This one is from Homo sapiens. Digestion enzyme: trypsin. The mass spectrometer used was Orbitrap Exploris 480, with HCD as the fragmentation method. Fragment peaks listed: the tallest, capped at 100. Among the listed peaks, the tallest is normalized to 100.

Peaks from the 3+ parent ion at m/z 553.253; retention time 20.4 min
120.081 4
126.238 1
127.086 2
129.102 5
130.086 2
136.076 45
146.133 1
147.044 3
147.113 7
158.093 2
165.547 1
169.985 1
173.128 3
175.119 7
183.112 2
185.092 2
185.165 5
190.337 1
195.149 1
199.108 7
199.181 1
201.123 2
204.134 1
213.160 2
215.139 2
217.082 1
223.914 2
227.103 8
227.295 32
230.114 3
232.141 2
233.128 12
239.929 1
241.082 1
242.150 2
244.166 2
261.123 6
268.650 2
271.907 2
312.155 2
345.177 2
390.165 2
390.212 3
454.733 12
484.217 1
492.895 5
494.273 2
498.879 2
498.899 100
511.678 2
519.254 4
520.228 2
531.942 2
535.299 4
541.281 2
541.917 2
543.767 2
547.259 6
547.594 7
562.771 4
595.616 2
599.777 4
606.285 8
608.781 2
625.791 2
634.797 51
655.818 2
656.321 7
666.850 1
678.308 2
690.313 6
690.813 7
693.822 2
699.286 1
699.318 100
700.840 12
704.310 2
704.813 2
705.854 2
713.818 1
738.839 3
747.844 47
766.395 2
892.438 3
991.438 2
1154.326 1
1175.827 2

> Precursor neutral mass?
It comes to 1656.737 Da, via (m/z − 1.00728) × 3.

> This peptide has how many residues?
Peptide length = 14 residues.

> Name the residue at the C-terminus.
Arginine, written R.

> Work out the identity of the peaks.
498.899: y13³⁺, 699.318: y12²⁺, 634.797: y11²⁺, 747.844: y13²⁺, 136.076: imm. Y, 233.128: a2, 454.733: y7²⁺, 227.103: int. PE, 606.285: y10²⁺, 199.108: int. PE-CO, 175.119: y1, 690.813: y12-H2O²⁺ isotope, 261.123: b2, 690.313: y12-H2O²⁺, 562.771: y9²⁺, 519.254: y8²⁺, 120.081: imm. F, 738.839: y13-H2O²⁺, 390.212: y6²⁺, 625.791: y11-H2O²⁺, 390.165: b3, 494.273: y4, 158.093: y1-NH3, 217.082: int. SE

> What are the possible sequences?
YPEGSSEEREAFTR, probability 99%